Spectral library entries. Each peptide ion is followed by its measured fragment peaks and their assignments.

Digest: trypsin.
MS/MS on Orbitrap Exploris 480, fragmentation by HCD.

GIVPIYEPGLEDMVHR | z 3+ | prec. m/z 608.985
101.071 = 37
102.055 = 22 imm(E)
120.081 = 63
129.102 = 30
136.076 = 69 imm(Y)
143.118 = 58 a2
147.113 = 16
148.060 = 17
157.133 = 23
171.113 = 55 b2
175.119 = 34 y1
183.149 = 68
185.128 = 20
186.088 = 21
187.144 = 21
197.128 = 12
199.180 = 12
200.139 = 70
202.081 = 12
205.082 = 27
207.112 = 20
211.144 = 41
215.139 = 23
228.134 = 21
233.164 = 63
235.107 = 34
249.159 = 30
261.159 = 21
270.180 = 13 b3
277.153 = 19
348.192 = 23
374.210 = 13
463.752 = 12
469.784 = 25
495.749 = 100
503.248 = 23 int(PIYE)
519.256 = 18 y13³⁺
519.591 = 19 y13³⁺+i
527.260 = 50 y9²⁺
529.345 = 12
572.353 = 18
657.327 = 23 y5
658.433 = 13
685.435 = 18
700.367 = 13
778.390 = 28 y13²⁺
786.345 = 15 y6
806.446 = 17
807.439 = 16
827.514 = 22
828.520 = 43
857.448 = 13
893.444 = 14
926.487 = 28 b9
940.433 = 20
941.452 = 15
955.575 = 21
956.582 = 51
990.492 = 63
1003.565 = 38
1053.515 = 74 y9
1055.507 = 14
1104.606 = 15
1345.625 = 16 y11
Match probability: 0.85
Runners-up: GVIPIYEPGLEDMVHR 0.15